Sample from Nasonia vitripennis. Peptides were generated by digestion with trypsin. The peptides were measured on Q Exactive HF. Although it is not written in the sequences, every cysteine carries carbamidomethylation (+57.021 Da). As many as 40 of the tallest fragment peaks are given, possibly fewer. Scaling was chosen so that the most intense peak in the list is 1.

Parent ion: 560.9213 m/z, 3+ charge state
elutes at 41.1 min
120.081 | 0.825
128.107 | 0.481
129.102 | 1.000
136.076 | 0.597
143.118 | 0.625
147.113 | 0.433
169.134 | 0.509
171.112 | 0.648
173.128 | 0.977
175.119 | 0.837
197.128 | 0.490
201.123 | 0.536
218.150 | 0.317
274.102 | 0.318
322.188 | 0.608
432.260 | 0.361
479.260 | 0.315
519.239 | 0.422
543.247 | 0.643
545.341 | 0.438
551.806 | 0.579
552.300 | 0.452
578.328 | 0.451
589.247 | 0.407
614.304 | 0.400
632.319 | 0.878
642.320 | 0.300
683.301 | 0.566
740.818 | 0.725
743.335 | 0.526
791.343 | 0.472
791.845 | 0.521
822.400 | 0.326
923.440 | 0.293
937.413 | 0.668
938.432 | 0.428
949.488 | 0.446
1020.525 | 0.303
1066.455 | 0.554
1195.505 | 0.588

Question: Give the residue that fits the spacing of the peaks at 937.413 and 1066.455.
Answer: Difference 129.042, in line with glutamate (E) (residue mass 129.043).

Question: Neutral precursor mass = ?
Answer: It comes to 1679.742 Da, via (m/z − 1.00728) × 3.

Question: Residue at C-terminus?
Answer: Arginine, i.e. R.

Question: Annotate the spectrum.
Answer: 175.12: y1 +R | 322.19: y2 +F | 614.30: y4 +YE | 743.34: y5 +E | 937.41: y7 +GH | 1066.46: y8 +E | 1195.51: y9 +E | 683.30: y11^2 +GI | 740.82: y12^2 +D | 791.34: y13^2 +T | 201.12: b2 +VT | 938.43: b9 | 589.25: y9-H2O^2 | 173.13: a2 | 143.12: GI-CO internal | 171.11: GI internal | 274.10: TDG internal | 120.08: F immonium | 136.08: Y immonium | 791.85: y13^2 iso1

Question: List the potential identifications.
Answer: VTDGIEEGHEYEFR [0.99]

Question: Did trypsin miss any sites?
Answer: Zero.

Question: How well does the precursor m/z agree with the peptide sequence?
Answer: m/z calculated: 560.9215. Resulting error: -0.4 ppm.